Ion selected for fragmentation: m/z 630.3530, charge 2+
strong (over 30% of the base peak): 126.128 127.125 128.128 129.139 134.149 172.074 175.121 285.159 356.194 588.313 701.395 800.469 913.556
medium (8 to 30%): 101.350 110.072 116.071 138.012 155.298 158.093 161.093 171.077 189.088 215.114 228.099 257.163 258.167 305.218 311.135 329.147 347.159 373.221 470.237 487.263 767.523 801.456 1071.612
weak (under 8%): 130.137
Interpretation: STGTLVITNPTR [99%]
Modifications: none
Chemical formula: C53H94N16O19
Calculated mass: 1258.6881 Da
Mass error: +2.6 ppm
Share of listed intensity explained: 50%
Backbone bonds with an ion: 8 of 11
Source protein: Contactin-1 (Cntn1, P12960)
Location: 495-506
Protein's organism: Mus musculus
Precursor neutral mass: 1258.691 Da
Termini: one end was not made by the enzyme
Order not fixed by the main ion series: S1-T2, G3-T4, P10-T11
Marked peaks: y1 +R = 175.121, y3 +PT = 373.221, y4 +N = 487.263, y5 +T = 588.313, y6 +I = 701.395, y7 +V = 800.469, y8 +L = 913.556, y10 +GT = 1071.612, b2 +ST = 189.088, b4 +GT = 347.159, y1-NH3 = 158.093, y3-NH3 = 356.194, y4-NH3 = 470.237, b2-H2O = 171.077, b3-H2O = 228.099, b4-H2O = 329.147, a2 = 161.093

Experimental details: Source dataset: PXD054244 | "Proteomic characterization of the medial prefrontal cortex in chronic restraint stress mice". Sample organism: Mus musculus. Sample details: material: medial prefrontal cortex. Digestion of the proteins employed trypsin. Run on Orbitrap Fusion Lumos.